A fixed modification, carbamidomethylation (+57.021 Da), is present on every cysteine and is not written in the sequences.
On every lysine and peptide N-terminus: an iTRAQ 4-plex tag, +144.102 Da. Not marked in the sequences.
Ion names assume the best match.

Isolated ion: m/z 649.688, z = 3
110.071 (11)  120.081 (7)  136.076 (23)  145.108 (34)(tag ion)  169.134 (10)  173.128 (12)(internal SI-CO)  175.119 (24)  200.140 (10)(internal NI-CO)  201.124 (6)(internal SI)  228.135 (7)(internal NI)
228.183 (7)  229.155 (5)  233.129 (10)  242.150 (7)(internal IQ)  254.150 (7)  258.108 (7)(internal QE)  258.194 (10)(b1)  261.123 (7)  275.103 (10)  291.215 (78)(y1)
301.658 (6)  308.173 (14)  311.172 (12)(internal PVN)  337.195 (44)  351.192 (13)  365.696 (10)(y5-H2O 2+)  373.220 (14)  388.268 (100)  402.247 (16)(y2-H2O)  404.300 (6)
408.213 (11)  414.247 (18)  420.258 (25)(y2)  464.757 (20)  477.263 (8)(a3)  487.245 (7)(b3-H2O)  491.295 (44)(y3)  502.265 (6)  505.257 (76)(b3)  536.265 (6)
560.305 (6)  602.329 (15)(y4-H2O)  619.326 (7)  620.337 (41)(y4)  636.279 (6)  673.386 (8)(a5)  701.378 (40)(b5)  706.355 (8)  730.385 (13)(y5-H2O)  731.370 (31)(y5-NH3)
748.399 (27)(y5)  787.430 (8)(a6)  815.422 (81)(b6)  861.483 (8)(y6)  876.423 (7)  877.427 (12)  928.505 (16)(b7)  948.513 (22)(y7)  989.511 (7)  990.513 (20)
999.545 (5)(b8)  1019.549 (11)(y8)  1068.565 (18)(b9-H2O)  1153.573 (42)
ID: ISCPVNIASIQEAEK
P(correct): 0.99
Also possible: nothing close
Modifications: only the fixed ones
Elemental formula: C78[13C]6H143N21[15N]2O27S
Theoretical neutral mass: 1946.0386 Da
Intensity explained: 59%

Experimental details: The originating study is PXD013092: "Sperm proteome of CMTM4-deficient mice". Species of origin: Mus musculus. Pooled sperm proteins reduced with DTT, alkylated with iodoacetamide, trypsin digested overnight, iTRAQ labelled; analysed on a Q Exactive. Sample conditions: material: sperm; itraq mix: Cmtm4 knockout and wild type. Proteins were proteolysed with trypsin. What were the spectra measured on? Q Exactive.